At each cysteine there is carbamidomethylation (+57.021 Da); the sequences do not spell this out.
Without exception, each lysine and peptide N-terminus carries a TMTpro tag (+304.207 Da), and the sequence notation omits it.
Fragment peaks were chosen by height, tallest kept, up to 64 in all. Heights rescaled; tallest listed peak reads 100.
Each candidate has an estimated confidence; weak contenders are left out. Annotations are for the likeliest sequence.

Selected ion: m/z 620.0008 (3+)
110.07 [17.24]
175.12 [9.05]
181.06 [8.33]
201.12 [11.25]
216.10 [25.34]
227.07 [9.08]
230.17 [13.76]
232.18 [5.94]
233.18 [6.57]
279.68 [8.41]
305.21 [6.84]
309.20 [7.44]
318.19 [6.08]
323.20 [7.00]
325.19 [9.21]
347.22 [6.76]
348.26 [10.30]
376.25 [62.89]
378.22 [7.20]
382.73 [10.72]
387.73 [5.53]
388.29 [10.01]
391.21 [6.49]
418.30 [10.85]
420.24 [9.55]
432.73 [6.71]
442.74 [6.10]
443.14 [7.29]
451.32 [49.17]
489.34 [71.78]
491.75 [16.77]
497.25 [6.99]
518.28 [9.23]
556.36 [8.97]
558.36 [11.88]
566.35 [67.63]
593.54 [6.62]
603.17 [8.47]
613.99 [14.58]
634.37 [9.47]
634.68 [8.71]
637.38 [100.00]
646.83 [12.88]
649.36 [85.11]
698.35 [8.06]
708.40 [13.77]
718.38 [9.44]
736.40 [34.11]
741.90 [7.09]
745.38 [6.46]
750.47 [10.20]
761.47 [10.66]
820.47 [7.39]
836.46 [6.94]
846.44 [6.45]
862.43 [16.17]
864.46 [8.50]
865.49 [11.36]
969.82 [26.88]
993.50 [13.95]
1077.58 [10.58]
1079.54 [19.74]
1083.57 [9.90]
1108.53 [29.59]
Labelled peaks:
451.32,y1
566.35,y2
637.38,y3
750.47,y4
865.49,y5
376.25,b1
489.34,b2
649.36,b3
736.40,b4
864.46,b5
993.50,b6
1108.53,b7
718.38,b4-H2O
846.44,b5-H2O
348.26,a1
708.40,a4
836.46,a5
613.99,parent-H2O 3+
216.10,internal SQ
305.21,cleaved tag
ID: ALCSQEDIADK
Estimated probability: 0.99
Modified residues: only the fixed ones; Chemical formula: C66[13C]14H134N16[15N]4O27S; Calculated monoisotopic mass: 1856.9799 Da; Error: +0.4 ppm; Explained intensity: 60%; Specificity: one end was not made by the enzyme; Residues the ladder does not order: none

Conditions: Material from Homo sapiens was analysed. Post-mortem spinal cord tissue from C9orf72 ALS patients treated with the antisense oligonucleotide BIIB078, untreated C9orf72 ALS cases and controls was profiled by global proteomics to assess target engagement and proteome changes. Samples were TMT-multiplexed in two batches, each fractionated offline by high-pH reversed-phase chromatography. Recorded for this sample: run type: fraction series; material: spinal cord tissue; extract: high-pH reversed-phase peptide fraction; fraction: 60. Digestion: trypsin. Instrument used: Orbitrap Astral. Fragmentation used: HCD.